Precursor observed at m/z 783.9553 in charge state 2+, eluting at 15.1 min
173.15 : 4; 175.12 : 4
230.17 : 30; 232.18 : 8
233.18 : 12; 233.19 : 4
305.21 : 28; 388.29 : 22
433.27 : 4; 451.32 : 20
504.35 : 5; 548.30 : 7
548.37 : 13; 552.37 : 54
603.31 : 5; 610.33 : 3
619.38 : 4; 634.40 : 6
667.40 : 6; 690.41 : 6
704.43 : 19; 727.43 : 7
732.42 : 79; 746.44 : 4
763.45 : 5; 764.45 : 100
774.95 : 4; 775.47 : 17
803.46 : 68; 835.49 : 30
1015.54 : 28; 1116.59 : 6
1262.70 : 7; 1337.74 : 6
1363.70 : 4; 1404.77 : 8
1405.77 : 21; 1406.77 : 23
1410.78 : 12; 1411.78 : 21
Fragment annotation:
| m/z | ion |
|---|---|
| 305.21 | cleaved tag |
| 451.32 | y1 |
| 504.35 | int. K(tmtpro)A |
| 552.37 | y2 |
| 619.38 | int. GEK(tmtpro) |
| 634.40 | y6^2 |
| 667.40 | y3 |
| 690.41 | y7-NH3^2 |
| 704.43 | a4 |
| 727.43 | y8^2 |
| 732.42 | b4 |
| 746.44 | y4-H2O |
| 764.45 | y4 |
| 774.95 | precursor-H2O^2 |
| 775.47 | a5 |
| 803.46 | b5 |
| 835.49 | y5 |
| 1015.54 | b7 |
| 1116.59 | b8 |
Rank 1: (ac)-AGEK(tmtpro)APDTK(tmtpro)
Confidence: 99%
Not ruled out: none close
Calculated monoisotopic mass: 1565.8910 Da
Protein's organism: Mus musculus

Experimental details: Sampled organism(s): Mus musculus. Sample conditions: run type: fraction series; material: liver; fraction: 22. Digestion enzyme: trypsin. The spectra come from Orbitrap Exploris 480, and fragmentation was by HCD.